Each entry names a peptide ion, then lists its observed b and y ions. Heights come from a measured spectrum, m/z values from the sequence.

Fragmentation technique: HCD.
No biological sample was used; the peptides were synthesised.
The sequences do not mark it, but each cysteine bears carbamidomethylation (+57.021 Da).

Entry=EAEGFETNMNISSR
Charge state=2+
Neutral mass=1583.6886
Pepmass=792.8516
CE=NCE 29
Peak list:
	175.119(15) (y(1))
	201.087(21) (b(2))
	262.151(23) (y(2))
	330.130(13) (b(3))
	349.183(54) (y(3))
	462.267(16) (y(4))
	576.310(29) (y(5))
	707.350(22) (y(6))
	821.393(50) (y(7))
	922.441(100) (y(8))
	1051.484(97) (y(9))
	1198.552(25) (y(10))
	1255.574(46) (y(11))
	1384.616(13) (y(12))
$$$$

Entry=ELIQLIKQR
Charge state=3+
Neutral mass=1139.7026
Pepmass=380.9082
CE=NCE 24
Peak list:
	175.119(3) (y(1))
	216.140(6) (y(3) 2+)
	243.134(1) (b(2))
	272.682(9) (y(4) 2+)
	303.178(9) (y(2))
	329.224(32) (y(5) 2+)
	393.253(79) (y(6) 2+)
	431.272(23) (y(3))
	449.795(100) (y(7) 2+)
	506.337(6) (y(8) 2+)
	544.357(18) (y(4))
	657.441(23) (y(5))
	785.499(3) (y(6))
$$$$

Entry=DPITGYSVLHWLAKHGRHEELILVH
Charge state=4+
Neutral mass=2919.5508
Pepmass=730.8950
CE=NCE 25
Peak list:
	156.077(32) (y(1))
	213.087(16) (b(2))
	326.171(21) (b(3))
	427.219(21) (b(4))
	758.759(11) (y(19) 3+)
	813.113(11) (y(20) 3+)
	832.120(63) (y(21) 3+)
	865.803(100) (y(22) 3+)
	903.498(21) (y(23) 3+)
$$$$

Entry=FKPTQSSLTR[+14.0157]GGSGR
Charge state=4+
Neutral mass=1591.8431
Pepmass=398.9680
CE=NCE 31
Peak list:
	175.119(8) (y(1))
	276.171(11) (b(2))
	302.170(3) (y(6) 2+)
	319.172(1) (y(3))
	352.694(47) (y(7) 2+)
	376.194(4) (y(4))
	409.236(51) (y(8) 2+)
	433.215(21) (y(5))
	439.901(1) (y(13) 3+)
	452.752(74) (y(9) 2+)
	482.599(4) (y(14) 3+)
	496.268(100) (y(10) 2+)
	560.297(11) (y(11) 2+)
	610.821(14) (y(12) 2+)
	659.347(12) (y(13) 2+)
$$$$

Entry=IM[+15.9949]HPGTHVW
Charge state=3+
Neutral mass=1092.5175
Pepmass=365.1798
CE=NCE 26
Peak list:
	199.596(11) (b(3) 2+)
	205.097(79) (y(1))
	261.127(9) (b(2))
	304.166(30) (y(2))
	348.677(71) (y(6) 2+)
	395.687(65) (b(7) 2+)
	398.186(35) (b(3))
	417.206(13) (y(7) 2+)
	441.224(5) (y(3))
	445.221(12) (b(8) 2+)
	490.724(100) (y(8) 2+)
	542.272(3) (y(4))
	552.260(1) (b(5))
	599.294(15) (y(5))
	653.308(8) (b(6))
	696.346(86) (y(6))
	790.366(17) (b(7))
	833.405(2) (y(7))
$$$$

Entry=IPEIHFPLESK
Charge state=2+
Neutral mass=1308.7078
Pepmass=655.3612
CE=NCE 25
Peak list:
	147.113(3) (y(1))
	211.144(5) (b(2))
	234.145(16) (y(2))
	340.187(11) (b(3))
	363.187(1) (y(3))
	429.229(12) (y(7) 2+)
	453.271(5) (b(4))
	485.771(4) (y(8) 2+)
	550.293(6) (y(9) 2+)
	573.324(11) (y(5))
	590.330(6) (b(5))
	598.819(100) (y(10) 2+)
	720.393(11) (y(6))
	737.398(7) (b(6))
	857.452(14) (y(7))
	947.535(1) (b(8))
	970.536(4) (y(8))
	1076.578(7) (b(9))
	1099.578(6) (y(9))
	1163.609(1) (b(10))
	1196.631(3) (y(10))
$$$$

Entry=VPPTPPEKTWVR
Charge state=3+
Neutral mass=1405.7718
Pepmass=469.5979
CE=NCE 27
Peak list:
	175.119(2) (y(1))
	197.128(16) (b(2))
	281.161(2) (y(4) 2+)
	345.208(1) (y(5) 2+)
	458.256(4) (y(7) 2+)
	460.267(3) (y(3))
	506.782(100) (y(8) 2+)
	557.306(8) (y(9) 2+)
	561.314(6) (y(4))
	605.833(49) (y(10) 2+)
	654.359(22) (y(11) 2+)
	689.409(1) (y(5))
	915.505(4) (y(7))
	1012.557(8) (y(8))
$$$$

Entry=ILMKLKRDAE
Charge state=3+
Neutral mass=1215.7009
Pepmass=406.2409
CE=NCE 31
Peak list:
	148.060(5) (y(1))
	219.098(2) (y(2))
	227.175(6) (b(2))
	366.206(1) (y(6) 2+)
	430.253(39) (y(7) 2+)
	486.311(4) (b(4))
	490.226(7) (y(4))
	495.774(87) (y(8) 2+)
	552.316(100) (y(9) 2+)
	618.321(18) (y(5))
	731.405(38) (y(6))
	859.500(18) (y(7))
	990.540(2) (y(8))
$$$$

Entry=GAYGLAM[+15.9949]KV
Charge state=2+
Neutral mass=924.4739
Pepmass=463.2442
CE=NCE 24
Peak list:
	118.086(3) (y(1))
	129.066(12) (b(2))
	246.181(9) (y(2))
	289.173(1) (y(5) 2+)
	292.129(13) (b(3))
	349.151(13) (b(4))
	393.217(9) (y(3))
	399.215(100) (y(7) 2+)
	404.705(4) (b(8) 2+)
	434.733(3) (y(8) 2+)
	462.235(8) (b(5))
	464.254(41) (y(4))
	533.272(2) (b(6))
	577.338(21) (y(5))
	634.359(85) (y(6))
	797.423(31) (y(7))
	808.402(4) (b(8))
$$$$

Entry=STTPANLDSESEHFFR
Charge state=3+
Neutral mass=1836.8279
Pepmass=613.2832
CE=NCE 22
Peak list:
	189.087(6) (b(2))
	290.135(2) (b(3))
	519.736(2) (y(8) 2+)
	572.267(1) (b(6))
	577.249(2) (y(9) 2+)
	606.315(1) (y(4))
	633.791(3) (y(10) 2+)
	690.813(7) (y(11) 2+)
	726.331(6) (y(12) 2+)
	774.857(100) (y(13) 2+)
	825.381(31) (y(14) 2+)
$$$$